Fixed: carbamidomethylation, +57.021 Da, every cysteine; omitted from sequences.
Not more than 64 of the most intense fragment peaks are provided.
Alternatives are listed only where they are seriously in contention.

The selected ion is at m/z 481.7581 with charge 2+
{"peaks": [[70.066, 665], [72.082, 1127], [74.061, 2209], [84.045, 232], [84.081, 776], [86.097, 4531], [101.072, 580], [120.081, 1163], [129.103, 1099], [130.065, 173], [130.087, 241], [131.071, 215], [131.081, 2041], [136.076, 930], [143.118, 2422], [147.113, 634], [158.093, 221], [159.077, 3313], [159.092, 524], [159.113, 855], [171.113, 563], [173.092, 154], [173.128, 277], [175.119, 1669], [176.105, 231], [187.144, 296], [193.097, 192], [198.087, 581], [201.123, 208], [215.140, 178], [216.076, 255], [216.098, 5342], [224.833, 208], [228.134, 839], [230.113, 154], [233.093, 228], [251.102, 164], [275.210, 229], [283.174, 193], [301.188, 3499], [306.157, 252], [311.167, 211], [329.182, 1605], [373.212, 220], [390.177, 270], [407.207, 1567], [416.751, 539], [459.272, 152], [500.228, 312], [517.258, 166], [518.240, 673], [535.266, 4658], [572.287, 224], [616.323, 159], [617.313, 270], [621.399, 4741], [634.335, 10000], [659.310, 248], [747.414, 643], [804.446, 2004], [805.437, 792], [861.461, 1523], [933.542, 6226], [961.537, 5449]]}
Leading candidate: TGGIVQTMR, 0.99
Elemental formula: C39H71N13O13S
Intensity explained: 65%
Bonds covered: 8 of 8
Protein: Elongation factor 2 (BJF96_g2398, A0A2J8CTE7)
Protein's organism: Verticillium dahliae
Stretches of unproven order: none
Annotation:
ion	m/z
imm. V	72.082
a1	74.061
imm. Q-NH3	84.045
imm. L/I	86.097
imm. Q	101.072
a2	131.081
GI-CO internal	143.118
y1-NH3	158.093
b2	159.077
GI internal	171.113
y1	175.119
b3-H2O	198.087
b3	216.098
VQ internal	228.134
QT internal	230.113
TM internal	233.093
a4	301.188
y2	306.157
b4	329.182
y3-NH3	390.177
y3	407.207
y4-H2O	517.258
y4-NH3	518.240
y4	535.266
y5-H2O	616.323
y5-NH3	617.313
y5	634.335
y6	747.414
y7	804.446
y8	861.461

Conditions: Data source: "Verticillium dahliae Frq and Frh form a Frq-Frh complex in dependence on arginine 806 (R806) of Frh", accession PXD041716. The sample under study is from Verticillium dahliae JR2. The sample: strain: JR2; material: mycelium; medium: simulated xylem medium; time: 2 days; extract: GFP pull-down eluate. Enzyme: trypsin. Acquisition instrument: Q Exactive HF. Fragment peaks have been charge-reduced to 1+ wherever their charge could be determined.